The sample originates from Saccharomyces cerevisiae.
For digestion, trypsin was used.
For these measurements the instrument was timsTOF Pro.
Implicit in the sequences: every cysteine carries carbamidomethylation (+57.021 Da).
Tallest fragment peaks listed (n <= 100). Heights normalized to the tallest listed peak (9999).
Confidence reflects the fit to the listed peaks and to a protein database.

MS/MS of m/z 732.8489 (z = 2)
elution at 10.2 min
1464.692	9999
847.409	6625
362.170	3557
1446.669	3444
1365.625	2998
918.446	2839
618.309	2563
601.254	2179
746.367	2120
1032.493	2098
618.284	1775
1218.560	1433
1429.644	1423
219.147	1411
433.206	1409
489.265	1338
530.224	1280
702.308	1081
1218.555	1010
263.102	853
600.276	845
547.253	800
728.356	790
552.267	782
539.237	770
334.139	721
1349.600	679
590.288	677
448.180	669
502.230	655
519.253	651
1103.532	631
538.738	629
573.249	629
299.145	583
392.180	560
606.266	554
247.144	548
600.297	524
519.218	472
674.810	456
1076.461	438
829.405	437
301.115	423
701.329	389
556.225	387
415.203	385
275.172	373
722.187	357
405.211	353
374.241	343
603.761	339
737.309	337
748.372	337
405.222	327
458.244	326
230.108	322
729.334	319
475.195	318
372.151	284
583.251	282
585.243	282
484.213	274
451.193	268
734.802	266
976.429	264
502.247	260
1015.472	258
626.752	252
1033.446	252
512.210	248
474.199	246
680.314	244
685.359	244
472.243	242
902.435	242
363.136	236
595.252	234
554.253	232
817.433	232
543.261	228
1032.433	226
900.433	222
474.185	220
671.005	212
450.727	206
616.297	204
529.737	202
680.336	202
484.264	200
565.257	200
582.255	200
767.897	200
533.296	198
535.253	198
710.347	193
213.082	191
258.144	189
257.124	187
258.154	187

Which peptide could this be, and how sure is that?
VFDANATQEDVQK (0.99)

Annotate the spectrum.
parent = 1464.692 | b3 = 362.170 | y12 = 1365.625 | y8 = 918.446 | y5 = 618.309 | b6-NH3 = 601.254 | y6 = 746.367 | y9 = 1032.493 | b6 = 618.284 | y11 = 1218.560 | a2 = 219.147 | b4 = 433.206 | y4 = 489.265 | b5-NH3 = 530.224 | b7-NH3 = 702.308 | int FD = 263.102 | b6-H2O = 600.276 | b5 = 547.253 | y6-H2O = 728.356 | y10++ = 552.267 | int FDA = 334.139 | a6 = 590.288 | int FDAN = 448.180 | a5 = 519.253 | y10 = 1103.532 | b2 = 247.144 | y5-H2O = 600.297 | y12-NH3++ = 674.810 | y7-H2O = 829.405 | int DAN = 301.115 | b7-H2O = 701.329 | b4-H2O = 415.203 | y2 = 275.172 | a4 = 405.211 | y3 = 374.241 | y6-NH3 = 729.334 | int DANA = 372.151 | b9 = 976.429 | y9-NH3 = 1015.472 | y4-NH3 = 472.243 | y10-H2O++ = 543.261 | y8-H2O = 900.433 | int TQED = 474.185 | y8-H2O++ = 450.727 | y2-NH3 = 258.144 | int ANA = 257.124

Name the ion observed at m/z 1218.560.
The ion y11 gives the peak at m/z 1218.560; it corresponds to the last 11 residues (DANATQEDVQK), charge 1+.

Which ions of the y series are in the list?
y2, y3, y4, y5, y6, y8, y9, y10, y11 and y12.